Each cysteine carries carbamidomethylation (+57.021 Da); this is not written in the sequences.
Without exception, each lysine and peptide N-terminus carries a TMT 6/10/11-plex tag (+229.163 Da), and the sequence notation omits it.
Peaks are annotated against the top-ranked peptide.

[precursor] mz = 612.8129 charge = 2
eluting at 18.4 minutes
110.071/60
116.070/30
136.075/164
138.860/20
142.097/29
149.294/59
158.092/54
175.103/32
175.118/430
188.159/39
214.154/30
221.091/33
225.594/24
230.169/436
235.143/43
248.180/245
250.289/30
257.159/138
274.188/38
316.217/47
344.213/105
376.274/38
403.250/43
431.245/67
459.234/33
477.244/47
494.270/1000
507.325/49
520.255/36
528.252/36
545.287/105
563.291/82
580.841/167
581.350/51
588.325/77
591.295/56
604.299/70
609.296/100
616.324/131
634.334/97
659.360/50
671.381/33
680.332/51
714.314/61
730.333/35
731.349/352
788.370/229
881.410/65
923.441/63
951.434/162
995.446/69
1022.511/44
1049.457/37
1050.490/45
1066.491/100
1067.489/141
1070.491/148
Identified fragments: 175.118 = y1; 274.188 = y2; 494.270 = y4; 609.296 = y5; 680.332 = y6; 881.410 = y8; 344.213 = b1; 431.245 = b2; 545.287 = b3; 616.324 = b4; 731.349 = b5; 788.370 = b6; 951.434 = b7; 1050.490 = b8; 158.092 = y1-NH3; 257.159 = y2-NH3; 477.244 = y4-NH3; 316.217 = a1; 403.250 = a2; 588.325 = a4; 923.441 = a7; 1022.511 = a8; 604.299 = p-NH3++; 221.091 = int(GY); 136.075 = Imm-Y; 230.169 = tag ion
Proposed sequence: NSNAN(deam)GYVR
P(correct): 99%
Lower-ranked matches: nothing close
Modified residues: deamidation on N5
Chemical formula: C48[13C]4H82N15[15N]O18
Precursor error: +1.2 ppm
Intensity explained: 68%
Backbone bonds with an ion: 8 of 8
Residues the ladder does not order: none

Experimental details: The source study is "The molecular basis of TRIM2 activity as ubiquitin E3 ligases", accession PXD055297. Species listed for the study: Homo sapiens and Mus musculus. The sample: method: TMT isobaric labelling, high pH reversed-phase fractionation, nanoLC-MS/MS DDA; fraction: fraction 3. The proteins were cleaved with trypsin. The method of fragmentation was HCD.